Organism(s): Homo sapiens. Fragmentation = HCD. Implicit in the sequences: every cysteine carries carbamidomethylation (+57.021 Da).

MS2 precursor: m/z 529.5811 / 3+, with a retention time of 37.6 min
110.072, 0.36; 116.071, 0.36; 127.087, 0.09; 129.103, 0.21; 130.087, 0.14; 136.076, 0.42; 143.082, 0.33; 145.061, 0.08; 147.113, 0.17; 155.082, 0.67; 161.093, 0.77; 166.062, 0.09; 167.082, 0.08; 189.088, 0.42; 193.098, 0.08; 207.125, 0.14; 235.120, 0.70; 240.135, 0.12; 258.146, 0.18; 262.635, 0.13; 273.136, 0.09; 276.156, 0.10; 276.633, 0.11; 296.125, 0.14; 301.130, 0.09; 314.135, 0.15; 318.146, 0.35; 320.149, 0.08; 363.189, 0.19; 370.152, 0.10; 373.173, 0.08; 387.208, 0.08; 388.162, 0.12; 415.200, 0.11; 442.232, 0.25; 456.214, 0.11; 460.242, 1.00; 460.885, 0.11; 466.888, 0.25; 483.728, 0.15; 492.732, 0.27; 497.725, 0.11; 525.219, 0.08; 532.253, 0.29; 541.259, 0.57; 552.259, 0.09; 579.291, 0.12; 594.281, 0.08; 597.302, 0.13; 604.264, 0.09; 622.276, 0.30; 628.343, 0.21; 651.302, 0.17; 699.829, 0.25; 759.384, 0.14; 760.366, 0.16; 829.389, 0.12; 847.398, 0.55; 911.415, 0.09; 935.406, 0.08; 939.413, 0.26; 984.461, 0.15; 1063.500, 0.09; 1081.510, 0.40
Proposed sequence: TSPGYPHSYHPSEK [very strong]
Mods: none; Calculated mass: 1585.7161 Da; Protein match: Neuropilin-1 (NRP1, O14786); Position in protein: 40-53; Organism: Homo sapiens; Observed mass: 1585.721 Da; Stretches of unproven order: T1-S2, G4-Y5
What each peak is:
  460.242 y4
  161.093 a2
  235.120 internal PH
  155.082 internal PG
  541.259 y9^2+
  847.398 y7
  136.076 imm. Y
  189.088 b2
  1081.510 y9
  110.072 imm. H
  318.146 internal PGY
  622.276 internal PHSYH
  532.253 y9-H2O^2+
  492.732 y8^2+
  466.888 y12^3+
  699.829 y12^2+
  442.232 y4-H2O
  129.103 y1-H2O
  363.189 y3
  258.146 a3
  651.302 y11^2+
  147.113 y1
  760.366 y6
  314.135 internal PSE
  483.728 y8-H2O^2+
  984.461 y8
  296.125 internal PSE-H2O
  130.087 y1-NH3
  207.125 internal PH-CO
  597.302 y5
  579.291 y5-H2O
  388.162 internal HSY
  829.389 y7-H2O
  415.200 y7-H2O^2+
  276.156 y2
  370.152 internal HSY-H2O
  127.087 internal PG-CO
  301.130 internal YH
  552.259 internal PGYPH
  273.136 internal YH-CO
  1063.500 y9-H2O
  525.219 internal HSYH